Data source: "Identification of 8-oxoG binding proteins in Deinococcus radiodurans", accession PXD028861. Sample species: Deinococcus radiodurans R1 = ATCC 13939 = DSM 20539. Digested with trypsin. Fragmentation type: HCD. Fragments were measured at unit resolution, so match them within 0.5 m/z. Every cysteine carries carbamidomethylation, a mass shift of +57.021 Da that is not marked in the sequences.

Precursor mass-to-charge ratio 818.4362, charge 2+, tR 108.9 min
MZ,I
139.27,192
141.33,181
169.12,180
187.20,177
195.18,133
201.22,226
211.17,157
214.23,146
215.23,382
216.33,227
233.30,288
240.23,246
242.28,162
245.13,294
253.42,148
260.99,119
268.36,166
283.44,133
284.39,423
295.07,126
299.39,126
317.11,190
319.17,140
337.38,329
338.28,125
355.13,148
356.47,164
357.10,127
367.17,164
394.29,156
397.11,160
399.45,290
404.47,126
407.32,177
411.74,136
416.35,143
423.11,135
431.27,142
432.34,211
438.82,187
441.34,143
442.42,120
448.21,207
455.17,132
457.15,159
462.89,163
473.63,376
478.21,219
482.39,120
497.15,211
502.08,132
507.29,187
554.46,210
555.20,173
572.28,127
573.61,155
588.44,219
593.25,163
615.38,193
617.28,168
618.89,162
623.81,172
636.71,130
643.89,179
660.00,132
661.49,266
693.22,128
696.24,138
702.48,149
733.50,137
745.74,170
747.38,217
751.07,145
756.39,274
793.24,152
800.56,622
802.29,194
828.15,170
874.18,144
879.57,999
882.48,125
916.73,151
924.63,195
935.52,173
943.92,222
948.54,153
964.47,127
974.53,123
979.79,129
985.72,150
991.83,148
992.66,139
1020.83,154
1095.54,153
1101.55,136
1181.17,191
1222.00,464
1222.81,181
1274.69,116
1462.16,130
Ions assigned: 407.32 y3 +MEK, 554.46 y4 +F, 879.57 y7 +PDI, 1222.00 y11, 215.23 b2 +TL, 284.39 b3-H2O, 187.20 a2, 1222.81 y11 13C
Interpretation: TLSIGATIPDIFMEK (confidence 0.90)
Modifications: none; Chemical formula: C74H122N16O23S; Theoretical neutral mass: 1634.8589 Da; Precursor error: -0.7 ppm; Explained intensity: 16%; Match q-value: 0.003; From protein: Ribonucleoside-diphosphate reductase (DR_B0108, Q9RZL7); Species: Deinococcus radiodurans; Measured neutral mass: 1634.858 Da